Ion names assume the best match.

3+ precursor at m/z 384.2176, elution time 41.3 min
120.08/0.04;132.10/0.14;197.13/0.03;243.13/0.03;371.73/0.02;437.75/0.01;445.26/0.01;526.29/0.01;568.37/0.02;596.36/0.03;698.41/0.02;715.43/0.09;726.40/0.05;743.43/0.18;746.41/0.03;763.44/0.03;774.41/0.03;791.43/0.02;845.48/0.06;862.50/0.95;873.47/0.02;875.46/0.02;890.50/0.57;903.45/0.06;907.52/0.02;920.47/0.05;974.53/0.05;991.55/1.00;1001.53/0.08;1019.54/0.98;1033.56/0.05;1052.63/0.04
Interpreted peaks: 132.10 = y1, 197.13 = b2, 243.13 = y2-H2O, 526.29 = y8^2+, 568.37 = a5, 596.36 = b5, 715.43 = a6, 726.40 = b6-NH3, 743.43 = b6, 791.43 = int(PRRSFF), 862.50 = a7, 873.47 = b7-NH3, 890.50 = b7, 991.55 = a8, 1001.53 = b8-H2O, 1019.54 = b8, 1033.56 = y8-H2O
Matches: {"VPRRSFFEL": "99%"}
Modifications: none | Theoretical neutral mass: 1149.6295 Da | Mass error: +1.3 ppm | Intensity explained: 90% | Backbone bonds with an ion: 6 of 8 | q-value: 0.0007 | Source protein: NADPH-dependent diflavin oxidoreductase 1 (NDOR1, Q9UHB4) | Organism: Homo sapiens

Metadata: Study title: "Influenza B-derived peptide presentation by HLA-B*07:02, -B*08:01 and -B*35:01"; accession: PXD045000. Species sampled: Homo sapiens. Conditions of this sample: strain: C1R.B*07:02; material: B-lymphoblastoid cells; genotype: transfected with HLA-B*07:02; treatment: uninfected; extract: HLA class I peptides immunopurified with W6/32 antibody; fraction: pool 7. Enzyme field: none; sample not digested. Instrument used: Q Exactive.